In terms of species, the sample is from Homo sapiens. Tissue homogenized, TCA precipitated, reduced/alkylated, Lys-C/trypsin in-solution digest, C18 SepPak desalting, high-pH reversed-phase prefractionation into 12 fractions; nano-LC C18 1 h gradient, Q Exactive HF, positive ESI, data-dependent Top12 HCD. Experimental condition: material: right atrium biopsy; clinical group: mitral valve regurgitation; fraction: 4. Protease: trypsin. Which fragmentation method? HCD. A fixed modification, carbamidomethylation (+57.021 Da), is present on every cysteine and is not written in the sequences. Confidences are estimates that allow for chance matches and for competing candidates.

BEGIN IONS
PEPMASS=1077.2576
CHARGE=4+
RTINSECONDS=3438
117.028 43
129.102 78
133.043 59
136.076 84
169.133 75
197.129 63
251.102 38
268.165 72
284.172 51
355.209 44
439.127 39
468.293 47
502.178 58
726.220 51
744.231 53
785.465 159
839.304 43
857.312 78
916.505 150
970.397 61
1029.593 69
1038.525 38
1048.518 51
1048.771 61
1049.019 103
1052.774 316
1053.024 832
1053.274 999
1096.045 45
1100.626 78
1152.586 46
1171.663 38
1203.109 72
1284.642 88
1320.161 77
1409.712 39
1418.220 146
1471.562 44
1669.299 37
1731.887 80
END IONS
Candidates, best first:
- DYCGTM(+15.99)IIDGEEAPVAYTLDDTKPEGNYAAIMGFILAHK	0.99
PTMs: oxidation on M6; Calculated mass: 4304.9956 Da; Matched intensity: 43%; Backbone bonds with an ion: 20 of 38; From protein: Amine oxidase [flavin-containing] B (MAOB, P27338); Protein positions: 310-348; Observed mass: 4305.001 Da; Residues whose order the peaks leave open: D1-C3, G4-M6, D9-A13, P14-V15, D21-K23, P24-Y28, G33-I35, H38-K39
Explained peaks: 785.465 y7, 916.505 y8, 1418.220 y26 2+, 1284.642 y23 2+, 136.076 immonium Y, 1731.887 y16, 857.312 b7, 1100.626 y10, 129.102 y1-H2O, 1320.161 y24 2+, 1203.109 y22 2+, 268.165 internal APV, 1029.593 y9, 970.397 b8, 133.043 immonium C(cam), 744.231 b6, 726.220 b6-H2O, 284.172 y2, 468.293 y4, 1152.586 y21 2+, 1096.045 y20 2+, 355.209 y3, 1471.562 b13, 839.304 b7-H2O, 439.127 b3, 1409.712 y26-NH3 2+, 1038.525 y19 2+, 251.102 a2, 1171.663 y11